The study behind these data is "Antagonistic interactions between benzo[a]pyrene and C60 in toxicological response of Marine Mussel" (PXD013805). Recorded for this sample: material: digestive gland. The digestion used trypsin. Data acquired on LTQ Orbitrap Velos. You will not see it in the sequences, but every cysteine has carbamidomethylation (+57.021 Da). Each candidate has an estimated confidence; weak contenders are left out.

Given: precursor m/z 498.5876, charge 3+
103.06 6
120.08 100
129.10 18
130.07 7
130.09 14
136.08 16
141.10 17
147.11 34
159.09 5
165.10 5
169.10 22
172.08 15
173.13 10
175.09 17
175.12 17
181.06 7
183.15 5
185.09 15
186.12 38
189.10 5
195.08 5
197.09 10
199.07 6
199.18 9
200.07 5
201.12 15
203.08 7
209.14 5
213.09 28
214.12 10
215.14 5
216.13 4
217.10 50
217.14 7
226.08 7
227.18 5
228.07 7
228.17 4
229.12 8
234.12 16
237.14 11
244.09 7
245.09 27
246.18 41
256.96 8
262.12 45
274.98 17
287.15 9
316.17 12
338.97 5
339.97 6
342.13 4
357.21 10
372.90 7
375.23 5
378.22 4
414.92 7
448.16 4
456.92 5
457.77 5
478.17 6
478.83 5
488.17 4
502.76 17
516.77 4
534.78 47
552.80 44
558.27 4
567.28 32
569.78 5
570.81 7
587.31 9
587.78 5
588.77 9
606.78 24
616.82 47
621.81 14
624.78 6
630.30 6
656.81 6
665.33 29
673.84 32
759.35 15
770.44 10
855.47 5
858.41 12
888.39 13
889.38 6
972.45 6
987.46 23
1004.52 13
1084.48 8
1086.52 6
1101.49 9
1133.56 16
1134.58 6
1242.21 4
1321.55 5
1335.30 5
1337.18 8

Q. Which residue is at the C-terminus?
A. Lysine, symbol K.

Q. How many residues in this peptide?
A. It has 12 residues.

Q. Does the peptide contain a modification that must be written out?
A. No, none.

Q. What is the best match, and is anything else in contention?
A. FNVENFRPDEVK - very high, 99%

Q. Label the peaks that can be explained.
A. y1 +K = 147.11; y2 +V = 246.18; y3 +E = 375.23; y5 +PD = 587.31; y8 +NFR = 1004.52; y8++ = 502.76; y9 +E = 1133.56; y9++ = 567.28; y10++ +V = 616.82; y11++ +N = 673.84; b2 +FN = 262.12; b10++ = 624.78; y1-H2O = 129.10; y1-NH3 = 130.09; y2-H2O = 228.17; y3-H2O = 357.21; b2-NH3 = 245.09; a2 = 234.12; int. PDE = 342.13; immonium F = 120.08